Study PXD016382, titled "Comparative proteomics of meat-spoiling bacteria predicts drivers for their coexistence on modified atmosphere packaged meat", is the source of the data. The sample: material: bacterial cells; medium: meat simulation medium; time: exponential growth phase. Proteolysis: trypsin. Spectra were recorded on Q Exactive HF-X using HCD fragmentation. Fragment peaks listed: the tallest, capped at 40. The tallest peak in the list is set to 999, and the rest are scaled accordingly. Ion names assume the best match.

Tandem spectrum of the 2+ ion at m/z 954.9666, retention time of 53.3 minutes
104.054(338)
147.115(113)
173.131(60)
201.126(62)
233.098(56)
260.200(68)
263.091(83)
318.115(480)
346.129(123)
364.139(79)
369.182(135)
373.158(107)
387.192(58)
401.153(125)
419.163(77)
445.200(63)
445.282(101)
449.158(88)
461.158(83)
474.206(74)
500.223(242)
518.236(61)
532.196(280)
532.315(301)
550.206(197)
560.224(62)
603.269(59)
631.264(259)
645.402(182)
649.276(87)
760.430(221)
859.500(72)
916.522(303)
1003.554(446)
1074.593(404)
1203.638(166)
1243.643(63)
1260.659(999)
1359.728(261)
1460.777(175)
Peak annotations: y1 +K = 147.115, y2 +I = 260.200, y4 +NA = 445.282, y5 +S = 532.315, y6 +I = 645.402, y7 +D = 760.430, y8 +V = 859.500, y9 +G = 916.522, y10 +S = 1003.554, y11 +A = 1074.593, y12 +E = 1203.638, y13 +G = 1260.659, y14 +V = 1359.728, y15 +T = 1460.777, b3 +ADM = 318.115, b4 +M = 449.158, b5 +T = 550.206, b6 +V = 649.276, y13-NH3 = 1243.643, b5-H2O = 532.196, b6-H2O = 631.264, int. TV-CO = 173.131, int. TV = 201.126, int. MT = 233.098, int. MM = 263.091, int. MMT-H2O = 346.129, int. MMT = 364.139, int. TVGE = 387.192, immonium M = 104.054
Peptide matches:
1. ADMMTVGEASGVDISNAIK | 0.99
Modifications: none; Formula: C78H133N21O30S2; Cleavages seen: 15 of 18; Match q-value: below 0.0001; Measured neutral mass: 1907.919 Da; Residues whose order the peaks leave open: A1-M3, N16-A17